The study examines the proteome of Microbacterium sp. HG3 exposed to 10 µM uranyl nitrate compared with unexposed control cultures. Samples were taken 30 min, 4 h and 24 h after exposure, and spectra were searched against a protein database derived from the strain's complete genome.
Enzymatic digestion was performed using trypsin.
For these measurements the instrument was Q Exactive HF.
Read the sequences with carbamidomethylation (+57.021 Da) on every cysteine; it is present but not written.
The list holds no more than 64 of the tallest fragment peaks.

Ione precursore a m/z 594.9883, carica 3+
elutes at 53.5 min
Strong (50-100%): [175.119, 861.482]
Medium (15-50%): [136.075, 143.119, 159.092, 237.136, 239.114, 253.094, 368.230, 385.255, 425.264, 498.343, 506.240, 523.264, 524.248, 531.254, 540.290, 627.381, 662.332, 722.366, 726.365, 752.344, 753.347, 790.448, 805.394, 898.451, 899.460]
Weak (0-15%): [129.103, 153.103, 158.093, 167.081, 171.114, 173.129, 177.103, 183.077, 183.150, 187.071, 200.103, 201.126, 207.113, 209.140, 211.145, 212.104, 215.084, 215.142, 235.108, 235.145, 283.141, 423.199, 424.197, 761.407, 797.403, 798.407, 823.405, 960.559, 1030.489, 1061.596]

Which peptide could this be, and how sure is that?
THGGAVAQTVAYELPIR
Match confidence: very high, 99%

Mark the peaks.
  136.075 imm(Y)
  143.119 int(AV-CO)
  158.093 y1-NH3+
  171.114 int(AV)
  173.129 int(TV-CO)
  175.119 y1+
  183.150 int(LP-CO)
  200.103 int(AQ)
  201.126 int(TV)
  207.113 int(AY-CO)
  211.145 int(LP)
  235.108 int(AY)
  239.114 b2+
  368.230 y3-NH3+
  385.255 y3+
  424.197 b5+
  498.343 y4+
  523.264 b6+
  627.381 y5+
  722.366 b8+
  790.448 y6+
  805.394 b9-H2O+
  823.405 b9+
  861.482 y7+
  960.559 y8+
  1061.596 y9+

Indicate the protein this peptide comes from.
DeoR/GlpR family DNA-binding transcription regulator (PWF71_00610, A0AAJ5VBH1, Microbacterium maritypicum), residues 52 to 68; number of other genes with the same peptide: 2.

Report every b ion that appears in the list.
b2, b5, b6, b8 and b9.

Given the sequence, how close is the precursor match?
That is an error of +0.4 ppm, since the calculated m/z is 594.9881.